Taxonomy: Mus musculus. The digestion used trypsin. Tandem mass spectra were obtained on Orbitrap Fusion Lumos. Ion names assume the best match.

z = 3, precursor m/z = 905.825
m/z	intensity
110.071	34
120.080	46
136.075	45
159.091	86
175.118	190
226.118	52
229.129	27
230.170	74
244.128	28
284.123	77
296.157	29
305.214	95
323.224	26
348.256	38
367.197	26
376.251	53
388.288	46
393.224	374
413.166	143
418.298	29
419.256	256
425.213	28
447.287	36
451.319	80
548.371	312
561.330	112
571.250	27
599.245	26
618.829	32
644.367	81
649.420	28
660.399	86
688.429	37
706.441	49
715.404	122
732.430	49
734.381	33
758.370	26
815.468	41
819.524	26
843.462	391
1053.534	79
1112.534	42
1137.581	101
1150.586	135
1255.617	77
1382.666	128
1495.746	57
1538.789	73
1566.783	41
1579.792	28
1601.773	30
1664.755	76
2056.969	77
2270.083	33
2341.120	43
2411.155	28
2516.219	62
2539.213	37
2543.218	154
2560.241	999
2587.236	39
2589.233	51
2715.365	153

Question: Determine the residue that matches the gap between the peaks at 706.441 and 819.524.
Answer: The match is leucine or isoleucine (L/I): gap 113.083, residue mass 113.084.

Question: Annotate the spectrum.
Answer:
451.32 → y1 +K[TMTpro]
548.37 → y2 +P
649.42 → y3 +T
706.44 → y4 +G
819.52 → y5 +L
419.26 → b1 +[TMTpro]-N
644.37 → b3 +PQ
715.40 → b4 +A
843.46 → b5 +Q
1255.62 → b9
688.43 → y4-H2O
815.47 → a5
284.12 → int PGE
413.17 → int PGEE
425.21 → int PQAQ
599.25 → int PGEEW
159.09 → W immonium
305.21 → cleaved tag

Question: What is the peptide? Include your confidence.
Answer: [TMTpro]-NPQAQPGEEWLQVDLGTPK[TMTpro]
Estimated probability: 0.99